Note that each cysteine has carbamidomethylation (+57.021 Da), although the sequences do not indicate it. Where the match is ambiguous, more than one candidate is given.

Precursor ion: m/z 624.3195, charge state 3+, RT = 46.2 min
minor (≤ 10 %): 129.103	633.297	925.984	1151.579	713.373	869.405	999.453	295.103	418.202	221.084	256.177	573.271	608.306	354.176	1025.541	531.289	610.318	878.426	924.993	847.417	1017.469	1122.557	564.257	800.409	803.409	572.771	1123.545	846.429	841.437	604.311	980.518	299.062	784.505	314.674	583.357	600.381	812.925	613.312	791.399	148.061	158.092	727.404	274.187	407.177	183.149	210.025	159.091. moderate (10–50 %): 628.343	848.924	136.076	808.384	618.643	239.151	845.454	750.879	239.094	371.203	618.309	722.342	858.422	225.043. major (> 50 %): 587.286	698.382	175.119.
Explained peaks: none made
Top candidate: unknown
Measured neutral mass: 1869.937 Da

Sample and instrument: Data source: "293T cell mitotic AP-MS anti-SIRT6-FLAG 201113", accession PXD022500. This sample is of Homo sapiens origin. Sample conditions: strain: HEK293T; material: cells; treatment: paclitaxel (mitotic arrest); time: mitosis; medium: DMEM with 10% fetal bovine serum; extract: anti-FLAG immunoprecipitation, in-gel digest. The enzyme used for digestion was trypsin. Run on Q Exactive HF, fragmented with HCD.